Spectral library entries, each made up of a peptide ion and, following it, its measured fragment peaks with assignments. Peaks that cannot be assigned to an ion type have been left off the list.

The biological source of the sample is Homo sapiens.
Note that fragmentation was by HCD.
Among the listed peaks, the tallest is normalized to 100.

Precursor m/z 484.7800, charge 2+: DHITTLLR
110.072;26 (imm H)
158.093;5 (y1-17)
175.119;24 (y1)
215.139;3 (IT internal)
223.156;13 (HI-28 internal)
225.099;15 (a2)
227.175;4 (LL internal)
235.083;23 (b2-18)
251.150;11 (HI internal)
253.093;100 (b2)
271.176;5 (y2-17)
288.203;3 (y2)
348.166;5 (b3-18)
366.178;14 (b3)
384.262;4 (y3-17)
401.285;4 (y3)
427.269;5 (y7^2+)
429.271;4 (ITTL internal)
475.777;4 (precursor-18^2+)
476.276;4 (precursor-18^2+ isotope)
502.336;11 (y4)
585.374;3 (y5-18)
586.360;3 (y5-17)
603.383;76 (y5)
698.458;4 (y6-18)
716.467;56 (y6)
Est. probability: 0.99

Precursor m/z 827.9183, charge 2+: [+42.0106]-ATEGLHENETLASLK
129.103;83 (y1-18)
130.087;58 (y1-17)
147.113;100 (y1)
157.134;28 (LA-28 internal)
173.129;28 (SL-28 internal)
185.129;34 (LA internal)
201.124;30 (SL internal)
215.103;19 (b2)
216.098;16 (EN-28 internal)
244.093;20 (EN internal)
260.198;33 (y2)
288.119;25 (TEG internal)
326.134;16 (b3-18)
344.146;25 (b3)
347.230;42 (y3)
383.157;16 (b4-18)
401.168;65 (b4)
418.265;24 (y4)
571.294;13 (y10^2+)
632.394;12 (y6)
651.310;26 (b6)
780.363;20 (b7)
875.490;22 (y8)
894.402;13 (b8)
1004.531;37 (y9)
1023.432;21 (b9)
1106.484;24 (b10-18)
1124.488;27 (b10)
1141.589;44 (y10)
1237.566;14 (b11)
1308.590;17 (b12)
1311.678;13 (y12)
1377.613;14 (b13-18)
Est. probability: 0.99

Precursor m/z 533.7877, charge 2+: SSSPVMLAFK
120.081;100 (imm F)
129.102;53 (y1-18)
130.086;8 (y1-17)
147.077;30 (a2)
147.113;38 (y1)
157.061;26 (b2-18)
175.072;22 (b2)
244.093;24 (b3-18)
294.180;13 (y2)
365.217;22 (y3)
403.236;48 (y7^2+)
437.748;13 (y8-18^2+)
441.250;8 (PVML internal)
478.301;21 (y4)
609.345;52 (y5)
708.409;42 (y6)
805.462;62 (y7)
892.499;13 (y8)
Est. probability: 0.99